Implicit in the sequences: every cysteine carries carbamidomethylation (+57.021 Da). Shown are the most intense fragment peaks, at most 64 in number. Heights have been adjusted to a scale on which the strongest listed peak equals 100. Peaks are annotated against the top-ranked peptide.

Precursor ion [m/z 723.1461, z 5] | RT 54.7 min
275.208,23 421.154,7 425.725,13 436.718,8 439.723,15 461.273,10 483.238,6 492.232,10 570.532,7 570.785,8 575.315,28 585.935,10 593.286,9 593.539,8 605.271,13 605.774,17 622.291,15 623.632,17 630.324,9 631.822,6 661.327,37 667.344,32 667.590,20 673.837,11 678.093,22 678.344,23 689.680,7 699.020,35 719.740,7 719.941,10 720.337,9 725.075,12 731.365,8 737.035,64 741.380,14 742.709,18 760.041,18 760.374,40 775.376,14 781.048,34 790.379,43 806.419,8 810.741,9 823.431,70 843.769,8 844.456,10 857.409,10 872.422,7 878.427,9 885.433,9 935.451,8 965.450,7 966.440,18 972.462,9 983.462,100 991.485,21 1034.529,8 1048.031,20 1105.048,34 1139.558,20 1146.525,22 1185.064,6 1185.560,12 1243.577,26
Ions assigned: y2 +KK 275.208; y4 +AD 461.273; y5 +N 575.315; y7 +TF 823.431; y8 +C 983.462; y8++ 492.232; y9 +Y 1146.525; y10 +P 1243.577; y10++ 622.291; y14++ 872.422; b6 741.380; b7++ +H 439.723; b8++ +S 483.238; b10++ +ED 605.271; b14+++ 585.935; b15+++ +I 623.632; b16++ +L 991.485; b16+++ 661.327; b17++ +L 1048.031; b17+++ 699.020; b18++ +N 1105.048; b18+++ 737.035; b19++ +C 1185.064; b19+++ 790.379; y8-H2O 965.450; y8-NH3 966.440; precursor-NH3^5 719.740; internal-CPY 421.154; b10++ M+1 605.774; precursor-NH3^5 M+1 719.941; b19++ M+1 1185.560
Peptide call: SHFRNVHSEDFENRILLNCPYCTFNADKK (near certain)
PTMs: only the fixed ones | Molecular formula: C157H235N47O48S2 | Calculated monoisotopic mass: 3610.6834 Da | Mass error: +3.0 ppm | Matched intensity: 62% | Backbone bonds with an ion: 16 of 28 | Protein match: Activity-dependent neuroprotector homeobox protein (ADNP, Q9H2P0) | Location: 91-119 | Residues whose order the peaks leave open: S1-V6, E9-D10, F11-R14, T23-F24, A26-D27

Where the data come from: Species of origin: Homo sapiens. Proteins were cut into peptides with trypsin. Fragmentation method: HCD.